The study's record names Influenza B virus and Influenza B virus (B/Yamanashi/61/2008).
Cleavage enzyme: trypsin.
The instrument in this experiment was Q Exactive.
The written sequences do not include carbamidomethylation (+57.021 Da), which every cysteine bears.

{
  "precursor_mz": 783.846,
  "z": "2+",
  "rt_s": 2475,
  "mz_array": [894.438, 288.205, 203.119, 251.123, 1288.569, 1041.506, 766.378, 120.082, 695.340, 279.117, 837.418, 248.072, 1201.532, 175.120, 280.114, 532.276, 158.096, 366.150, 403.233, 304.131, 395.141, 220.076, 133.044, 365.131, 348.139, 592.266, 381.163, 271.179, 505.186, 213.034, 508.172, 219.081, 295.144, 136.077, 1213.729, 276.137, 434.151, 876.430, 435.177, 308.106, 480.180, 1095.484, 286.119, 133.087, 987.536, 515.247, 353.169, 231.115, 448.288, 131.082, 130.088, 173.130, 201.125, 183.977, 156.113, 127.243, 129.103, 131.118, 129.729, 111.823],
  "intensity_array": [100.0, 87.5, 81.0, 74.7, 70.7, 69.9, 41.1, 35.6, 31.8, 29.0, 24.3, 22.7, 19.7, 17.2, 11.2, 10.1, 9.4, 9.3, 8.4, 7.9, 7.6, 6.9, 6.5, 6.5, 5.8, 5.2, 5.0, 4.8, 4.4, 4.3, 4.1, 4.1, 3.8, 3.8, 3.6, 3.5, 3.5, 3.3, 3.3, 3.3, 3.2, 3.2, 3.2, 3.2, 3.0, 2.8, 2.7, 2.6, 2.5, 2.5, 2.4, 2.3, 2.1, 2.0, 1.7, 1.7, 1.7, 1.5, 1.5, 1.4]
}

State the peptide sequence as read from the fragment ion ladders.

For the precursor at m/z 783.846 in charge state 2+, the neutral mass is 1565.677 Da.

y ladder, read from the C-terminal end, beginning with water plus a proton (19.018):
y1 175.120: +156.102 = R
y2 288.205: +113.085 = L/I
y3 403.233: +115.028 = D
y4 532.276: +129.043 = E
y5 695.340: +163.064 = Y
y6 766.378: +71.038 = A
y7 837.418: +71.040 = A
y8 894.438: +57.020 = G
y9 1041.506: +147.068 = F
y10 1201.532: +160.026 = C(+57.02)
y11 1288.569: +87.037 = S
From the last y ion up to MH+: 278.12 = possibly F + M

Beginning at a proton (1.007), read the b ions from the N-terminus:
b2 279.117: +278.110 = possibly D + Y, or F + M
b3 366.150: +87.033 = S

Reading, N- to C-terminus: <278.110>SCFGAAYEDLR (unresolved stretches are given as masses). L = Leu or Ile.

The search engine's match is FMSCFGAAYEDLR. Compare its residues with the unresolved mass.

- FM: calculated 278.109, observed 278.110
Whole peptide: calculated 1565.664 Da, measured 1565.677.

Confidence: confident
Peak identities:
imm F 120.082
imm C(cam) 133.044
imm Y 136.077
y1 175.120
internal MS 219.081
internal SC-CO 220.076
internal SC 248.072
a2 251.123
y2-NH3 271.179
internal FGA 276.137
b2 279.117
internal CF-CO 280.114
y2 288.205
internal CF 308.106
b3-H2O 348.139
internal CFG 365.131
b3 366.150
internal SCF 395.141
y3 403.233
b4-H2O 508.172
y4-NH3 515.247
y4 532.276
y10-H2O²⁺ 592.266
y5 695.340
y6 766.378
y7 837.418
y8-H2O 876.430
y8 894.438
y9 1041.506
y10 1201.532
y11 1288.569